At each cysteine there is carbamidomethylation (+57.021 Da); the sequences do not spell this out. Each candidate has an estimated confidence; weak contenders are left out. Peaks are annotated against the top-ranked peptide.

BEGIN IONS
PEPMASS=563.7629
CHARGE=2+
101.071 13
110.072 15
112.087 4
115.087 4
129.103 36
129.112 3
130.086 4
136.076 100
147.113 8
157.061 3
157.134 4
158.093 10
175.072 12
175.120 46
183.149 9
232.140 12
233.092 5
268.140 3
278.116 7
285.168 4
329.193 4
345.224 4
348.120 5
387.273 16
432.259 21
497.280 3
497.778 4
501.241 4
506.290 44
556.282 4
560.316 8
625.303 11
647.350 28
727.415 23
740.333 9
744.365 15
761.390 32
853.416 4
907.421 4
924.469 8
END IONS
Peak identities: immonium Q = 101.07 | immonium R-NH3 = 112.09 | immonium Y = 136.08 | y1-NH3 = 158.09 | a2 = 175.07 | y1 = 175.12 | y2 = 232.14 | internal YN = 278.12 | y3 = 345.22 | b3-H2O = 348.12 | y4 = 432.26 | y5 = 560.32 | y6 = 647.35 | y7-NH3 = 744.37 | y7 = 761.39 | y8-NH3 = 907.42 | y8 = 924.47
Match: DSYNSQSLGR
Probability correct: 0.99
Modified residues: none; Theoretical neutral mass: 1125.5051 Da; Precursor mass error: +5.5 ppm; Matched intensity: 60%; Species: Neurospora crassa; Measured neutral mass: 1125.511 Da; Residues the ladder does not order: D1-S2

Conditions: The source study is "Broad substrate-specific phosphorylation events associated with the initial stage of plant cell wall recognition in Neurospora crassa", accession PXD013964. This sample is of Neurospora crassa origin. Experimental condition: strain: FGSC 2489; genotype: wild type; medium: Vogel's salts, pre-grown on 2% sucrose; treatment: D-xylose; dose: 2 mM; time: 2 minute. Proteins were cut into peptides with trypsin. Spectra from Q Exactive.